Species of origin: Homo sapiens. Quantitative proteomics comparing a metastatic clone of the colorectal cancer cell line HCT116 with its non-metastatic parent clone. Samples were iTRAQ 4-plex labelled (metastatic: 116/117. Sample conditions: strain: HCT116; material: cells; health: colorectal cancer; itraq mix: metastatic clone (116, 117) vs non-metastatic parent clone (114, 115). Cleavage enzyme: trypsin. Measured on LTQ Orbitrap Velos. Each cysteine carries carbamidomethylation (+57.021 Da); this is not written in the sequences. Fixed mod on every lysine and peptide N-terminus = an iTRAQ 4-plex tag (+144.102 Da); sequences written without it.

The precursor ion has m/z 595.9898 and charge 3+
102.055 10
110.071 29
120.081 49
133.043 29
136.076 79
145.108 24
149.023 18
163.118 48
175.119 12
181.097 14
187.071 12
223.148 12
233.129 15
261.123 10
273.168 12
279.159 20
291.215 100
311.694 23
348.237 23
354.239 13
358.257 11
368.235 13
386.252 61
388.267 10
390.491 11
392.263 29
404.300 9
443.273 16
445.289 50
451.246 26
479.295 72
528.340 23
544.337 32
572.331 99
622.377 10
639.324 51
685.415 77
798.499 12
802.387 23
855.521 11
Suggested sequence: GALWILGEYCSTK
Assignment confidence: probable, 90%
Modifications: only the fixed ones; Chemical formula: C76[13C]6H128N18[15N]2O22S; Theoretical neutral mass: 1784.9375 Da; Mass error: +5.6 ppm; Share of listed intensity explained: 62%; Bonds covered: 11 of 12; Taxon: Homo sapiens; Observed mass: 1784.948 Da; Residues the ladder does not order: G1-A2
Fragment annotation: 102.055 (immonium E), 133.043 (immonium C(cam)), 136.076 (immonium Y), 145.108 (intact tag), 187.071 (internal GE), 273.168 (b2), 291.215 (y1), 358.257 (a3), 386.252 (b3), 392.263 (y2), 479.295 (y3), 544.337 (a4), 572.331 (b4), 639.324 (y4), 685.415 (b5), 798.499 (b6), 802.387 (y5), 855.521 (b7)